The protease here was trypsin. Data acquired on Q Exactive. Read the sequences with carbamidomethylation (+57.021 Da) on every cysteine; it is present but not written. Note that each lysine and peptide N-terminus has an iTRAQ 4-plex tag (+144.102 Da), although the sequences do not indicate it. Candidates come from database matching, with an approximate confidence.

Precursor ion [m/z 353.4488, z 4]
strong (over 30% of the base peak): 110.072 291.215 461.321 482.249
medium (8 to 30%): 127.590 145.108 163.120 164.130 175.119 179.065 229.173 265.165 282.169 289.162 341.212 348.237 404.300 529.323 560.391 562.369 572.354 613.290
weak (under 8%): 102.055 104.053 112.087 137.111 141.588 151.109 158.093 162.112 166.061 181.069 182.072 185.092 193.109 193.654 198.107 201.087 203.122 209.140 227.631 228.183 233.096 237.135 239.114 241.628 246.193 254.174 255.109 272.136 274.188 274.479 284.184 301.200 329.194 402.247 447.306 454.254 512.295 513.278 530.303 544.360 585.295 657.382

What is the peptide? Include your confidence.
HAEMVHTGLK, high, 99%

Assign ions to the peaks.
* 102.055 = immonium E
* 104.053 = immonium M
* 110.072 = immonium H
* 141.588 = b1^2
* 145.108 = whole tag
* 201.087 = internal-AE
* 209.140 = internal-VH-CO
* 237.135 = internal-VH
* 239.114 = internal-HT
* 241.628 = b3^2
* 254.174 = a1
* 274.188 = y1-NH3
* 282.169 = b1
* 291.215 = y1
* 341.212 = y5-H2O^2
* 404.300 = y2
* 454.254 = a3
* 461.321 = y3
* 482.249 = b3
* 544.360 = y4-H2O
* 562.369 = y4
* 585.295 = a4
* 613.290 = b4

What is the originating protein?
Adenylyl cyclase-associated protein 1 (Cap1, P40124), residues 71 to 80.

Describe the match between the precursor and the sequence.
m/z (calc) = 353.4496; error = -2.3 ppm.

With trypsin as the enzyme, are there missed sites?
No missed cleavages.